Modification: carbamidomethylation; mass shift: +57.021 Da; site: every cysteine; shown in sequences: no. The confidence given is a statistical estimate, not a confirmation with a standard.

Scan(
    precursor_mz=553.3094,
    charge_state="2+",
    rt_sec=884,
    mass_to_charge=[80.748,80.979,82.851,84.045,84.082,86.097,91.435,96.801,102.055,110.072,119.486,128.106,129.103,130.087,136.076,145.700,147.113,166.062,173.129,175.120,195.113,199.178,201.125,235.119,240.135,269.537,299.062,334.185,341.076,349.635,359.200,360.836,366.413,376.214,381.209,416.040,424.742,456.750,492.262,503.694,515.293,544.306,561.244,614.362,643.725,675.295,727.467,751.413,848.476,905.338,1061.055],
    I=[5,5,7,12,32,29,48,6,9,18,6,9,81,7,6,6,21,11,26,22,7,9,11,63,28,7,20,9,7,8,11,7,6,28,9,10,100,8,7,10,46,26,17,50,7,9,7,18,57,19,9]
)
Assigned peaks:
y1	175.120
y3	359.200
y5	515.293
y6	614.362
y7	751.413
y7++	376.214
y8	848.476
y8++	424.742
b4	492.262
b2-H2O	240.135
a1	102.055
prec-H2O++	544.306
internal PH	235.119
internal PHV	334.185
imm. E-H2O	84.045
imm. K-NH3	84.082
imm. H	110.072
Candidates:
#1 EKPHVGVSPR 0.99
PTMs: none | Calculated mass: 1104.6040 Da | Mass error: +0.2 ppm | Share of listed intensity explained: 54% | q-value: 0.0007 | Protein: Lysine-specific demethylase 9 (Rsbn1, Q80T69) | Taxon: Mus musculus | Measured neutral mass: 1104.604 Da

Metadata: Derived from Mus musculus. The sample: strain: B16F10; material: cells; genotype: stable expression of TurboID-MFN2; extract: streptavidin pull-down of biotinylated proteins. The proteins were cleaved with trypsin. Mass spectrometer Q Exactive, fragmentation HCD.